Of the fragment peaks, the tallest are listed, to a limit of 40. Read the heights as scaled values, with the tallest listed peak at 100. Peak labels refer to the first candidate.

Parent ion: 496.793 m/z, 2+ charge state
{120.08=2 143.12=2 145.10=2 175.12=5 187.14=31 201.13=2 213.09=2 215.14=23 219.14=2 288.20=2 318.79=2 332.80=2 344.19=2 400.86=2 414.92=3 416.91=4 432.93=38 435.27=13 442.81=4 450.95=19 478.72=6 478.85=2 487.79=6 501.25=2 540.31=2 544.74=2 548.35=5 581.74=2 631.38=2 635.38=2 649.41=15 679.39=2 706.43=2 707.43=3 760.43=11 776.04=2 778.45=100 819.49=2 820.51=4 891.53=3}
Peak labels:
* 120.08 = immonium F
* 175.12 = y1
* 187.14 = a2
* 215.14 = b2
* 288.20 = y2
* 344.19 = b3
* 435.27 = y3
* 487.79 = parent-H2O²⁺
* 540.31 = b5-H2O
* 548.35 = y4
* 649.41 = y5
* 760.43 = y6-H2O
* 778.45 = y6
* 891.53 = y7
Assignment: TLETLFIR (very high)
PTMs: none | Molecular formula: C46H77N11O13 | Theoretical neutral mass: 991.5702 Da | Share of listed intensity explained: 66% | Bond coverage: 7 of 7 | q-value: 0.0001 | Protein: Thioredoxin domain-containing protein (CEY00_Acc13987, A0A2R6QQK4) | Residues: 186-193 | Species: Actinidia chinensis

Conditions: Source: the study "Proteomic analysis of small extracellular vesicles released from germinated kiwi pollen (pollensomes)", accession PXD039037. Sample from Actinidia chinensis. Proteins were subjected to digestion with trypsin. Instrument | TripleTOF 6600.